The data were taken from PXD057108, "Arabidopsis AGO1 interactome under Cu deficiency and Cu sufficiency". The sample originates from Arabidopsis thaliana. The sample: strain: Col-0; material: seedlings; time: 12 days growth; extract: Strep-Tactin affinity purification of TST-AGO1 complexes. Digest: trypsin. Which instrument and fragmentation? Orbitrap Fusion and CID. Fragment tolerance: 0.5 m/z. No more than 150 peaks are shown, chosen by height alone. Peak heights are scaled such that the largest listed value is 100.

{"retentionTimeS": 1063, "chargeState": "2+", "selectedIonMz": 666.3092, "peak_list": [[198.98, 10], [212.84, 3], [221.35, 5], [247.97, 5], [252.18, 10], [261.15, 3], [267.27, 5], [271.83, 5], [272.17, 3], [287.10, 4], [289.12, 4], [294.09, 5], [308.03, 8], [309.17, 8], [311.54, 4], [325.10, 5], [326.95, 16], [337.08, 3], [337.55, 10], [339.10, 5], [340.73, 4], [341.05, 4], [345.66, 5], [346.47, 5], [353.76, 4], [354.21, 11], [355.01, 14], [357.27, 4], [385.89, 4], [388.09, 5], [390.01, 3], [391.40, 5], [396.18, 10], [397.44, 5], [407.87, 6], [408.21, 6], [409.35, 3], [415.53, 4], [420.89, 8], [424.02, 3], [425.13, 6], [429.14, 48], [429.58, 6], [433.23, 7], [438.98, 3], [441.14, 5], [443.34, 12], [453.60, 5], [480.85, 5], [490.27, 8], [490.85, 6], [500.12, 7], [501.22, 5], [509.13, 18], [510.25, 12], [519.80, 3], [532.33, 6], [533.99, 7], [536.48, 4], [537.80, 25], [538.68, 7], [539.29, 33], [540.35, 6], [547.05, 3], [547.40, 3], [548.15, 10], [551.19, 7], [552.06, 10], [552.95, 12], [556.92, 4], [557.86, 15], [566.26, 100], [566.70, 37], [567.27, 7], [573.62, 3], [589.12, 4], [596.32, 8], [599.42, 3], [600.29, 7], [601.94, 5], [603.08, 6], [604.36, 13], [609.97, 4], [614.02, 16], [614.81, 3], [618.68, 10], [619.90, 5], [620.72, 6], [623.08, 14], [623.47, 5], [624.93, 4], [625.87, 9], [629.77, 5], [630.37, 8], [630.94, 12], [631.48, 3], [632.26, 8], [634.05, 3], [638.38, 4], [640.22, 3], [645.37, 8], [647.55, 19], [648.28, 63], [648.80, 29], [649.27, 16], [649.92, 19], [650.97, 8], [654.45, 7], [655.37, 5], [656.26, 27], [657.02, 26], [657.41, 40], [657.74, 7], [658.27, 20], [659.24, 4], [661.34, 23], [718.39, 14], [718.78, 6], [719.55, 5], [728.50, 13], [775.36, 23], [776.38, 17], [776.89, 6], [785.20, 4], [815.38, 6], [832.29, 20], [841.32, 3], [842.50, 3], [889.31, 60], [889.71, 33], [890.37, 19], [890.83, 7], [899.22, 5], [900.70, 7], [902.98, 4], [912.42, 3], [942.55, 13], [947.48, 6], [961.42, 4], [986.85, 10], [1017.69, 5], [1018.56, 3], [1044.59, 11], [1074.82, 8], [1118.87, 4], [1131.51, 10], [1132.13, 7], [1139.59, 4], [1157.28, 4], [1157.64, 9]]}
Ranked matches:
1. SLGGGAGGGGGGGGSGGGR: 0.99
Elemental formula: C49H82N22O22
Precursor mass error: +4.8 ppm
Matched intensity: 31%
Bonds covered: 14 of 18
Measured neutral mass: 1330.604 Da
Interpreted peaks: {"566.26": "y17++", "889.31": "y13", "657.41": "prec-H2O++", "539.29": "b8-H2O", "537.80": "y16++", "775.36": "y11", "661.34": "y9", "832.29": "y12", "509.13": "y15++", "718.39": "y10", "623.08": "y18++", "728.50": "b11", "604.36": "y8", "443.34": "b6", "354.21": "b5-H2O", "1131.51": "y17", "1157.64": "b18", "596.32": "b9-H2O", "490.27": "y6", "433.23": "y5", "425.13": "b6-H2O", "540.35": "b8-H2O isotope", "289.12": "y3", "287.10": "a4", "842.50": "b13"}